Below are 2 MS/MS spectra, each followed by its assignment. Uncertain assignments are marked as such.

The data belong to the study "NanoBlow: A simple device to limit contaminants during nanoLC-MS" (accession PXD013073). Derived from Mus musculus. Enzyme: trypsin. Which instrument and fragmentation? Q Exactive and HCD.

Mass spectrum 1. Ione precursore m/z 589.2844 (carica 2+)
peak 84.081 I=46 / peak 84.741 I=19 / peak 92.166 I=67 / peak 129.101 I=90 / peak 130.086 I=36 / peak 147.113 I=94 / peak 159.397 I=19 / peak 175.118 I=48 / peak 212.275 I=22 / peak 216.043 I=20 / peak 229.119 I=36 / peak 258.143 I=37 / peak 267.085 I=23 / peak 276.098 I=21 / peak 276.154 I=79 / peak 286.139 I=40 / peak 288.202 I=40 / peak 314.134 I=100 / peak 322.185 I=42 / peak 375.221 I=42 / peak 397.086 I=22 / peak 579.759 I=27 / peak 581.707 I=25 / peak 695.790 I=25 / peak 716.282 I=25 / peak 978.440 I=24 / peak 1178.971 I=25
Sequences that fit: unknown

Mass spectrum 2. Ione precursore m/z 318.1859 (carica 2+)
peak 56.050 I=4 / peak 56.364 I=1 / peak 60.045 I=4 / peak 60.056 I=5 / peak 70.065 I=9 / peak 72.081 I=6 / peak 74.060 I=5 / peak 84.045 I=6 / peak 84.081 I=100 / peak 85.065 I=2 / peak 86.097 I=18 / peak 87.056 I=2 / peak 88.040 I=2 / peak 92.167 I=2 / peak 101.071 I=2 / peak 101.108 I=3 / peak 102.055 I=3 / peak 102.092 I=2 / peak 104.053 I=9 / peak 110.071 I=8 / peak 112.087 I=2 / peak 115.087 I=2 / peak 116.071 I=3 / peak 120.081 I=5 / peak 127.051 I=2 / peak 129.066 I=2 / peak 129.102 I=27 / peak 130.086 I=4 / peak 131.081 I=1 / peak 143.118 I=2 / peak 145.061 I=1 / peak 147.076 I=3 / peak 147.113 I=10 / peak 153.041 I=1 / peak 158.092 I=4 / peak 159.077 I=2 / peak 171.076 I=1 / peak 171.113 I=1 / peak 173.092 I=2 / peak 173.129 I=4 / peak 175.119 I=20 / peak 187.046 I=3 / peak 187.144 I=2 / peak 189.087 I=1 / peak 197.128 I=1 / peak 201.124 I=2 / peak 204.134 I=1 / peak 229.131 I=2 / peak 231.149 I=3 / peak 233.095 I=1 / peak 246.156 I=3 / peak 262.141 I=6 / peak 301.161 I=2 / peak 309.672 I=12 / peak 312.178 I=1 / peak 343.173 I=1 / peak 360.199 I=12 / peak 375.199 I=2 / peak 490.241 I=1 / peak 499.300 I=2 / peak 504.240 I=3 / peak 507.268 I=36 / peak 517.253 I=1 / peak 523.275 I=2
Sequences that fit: none found